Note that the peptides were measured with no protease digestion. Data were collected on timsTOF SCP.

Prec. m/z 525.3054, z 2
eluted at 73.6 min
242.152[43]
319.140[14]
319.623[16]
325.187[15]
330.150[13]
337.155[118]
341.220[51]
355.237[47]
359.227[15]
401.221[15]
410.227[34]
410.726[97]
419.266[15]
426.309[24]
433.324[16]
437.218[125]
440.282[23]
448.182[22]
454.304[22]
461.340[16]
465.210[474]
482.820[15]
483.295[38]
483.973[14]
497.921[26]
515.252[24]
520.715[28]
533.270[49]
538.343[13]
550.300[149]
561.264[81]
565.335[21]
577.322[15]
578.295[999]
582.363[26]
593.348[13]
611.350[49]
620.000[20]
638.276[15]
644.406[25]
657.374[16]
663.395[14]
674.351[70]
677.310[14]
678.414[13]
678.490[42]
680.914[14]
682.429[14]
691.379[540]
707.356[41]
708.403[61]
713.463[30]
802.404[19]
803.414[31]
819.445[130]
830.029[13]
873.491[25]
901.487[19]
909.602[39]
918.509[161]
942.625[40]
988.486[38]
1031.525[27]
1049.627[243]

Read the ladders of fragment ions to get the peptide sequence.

Converting the precursor at m/z 525.3054 (2+) to neutral mass gives 1048.596 Da.

The b series is read from the N-terminus and starts from a proton (1.007):
b? 337.155: +336.148 = residues left unassigned
b? 465.210: +128.055 = Q
b? 578.295: +113.085 = L/I
b? 691.379: +113.084 = L/I
b? 819.445: +128.066 = Q
b? 918.509: +99.064 = V
The whole peptide (MH+ - H2O) lies 113.08 above the last b ion, matching L/I

Partial sequence: [336.148]QLLQVL. L stands for leucine or isoleucine, which have the same mass.

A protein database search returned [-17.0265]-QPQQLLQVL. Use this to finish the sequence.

336.148: [-17.0265]-QPQ, 336.143 by calculation
Its calculated mass is 1048.592 Da, and the precursor gives 1048.596.

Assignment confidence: confident
Labelled peaks:
- y3, 359.227
- y6, 713.463
- b3, 337.155
- b4, 465.210
- b5, 578.295
- b6, 691.379
- b7, 819.445
- b8, 918.509
- y3-H2O, 341.220
- y4-H2O, 454.304
- b3-H2O, 319.140
- b4-NH3, 448.182
- b5-NH3, 561.264
- b6-NH3, 674.351
- b7-NH3, 802.404
- b8-NH3, 901.487
- a4, 437.218
- a5, 550.300
- a6, 663.395
- int QL, 242.152
- int QLL, 355.237
- int QQLL, 483.295
- int PQQLLQ, 708.403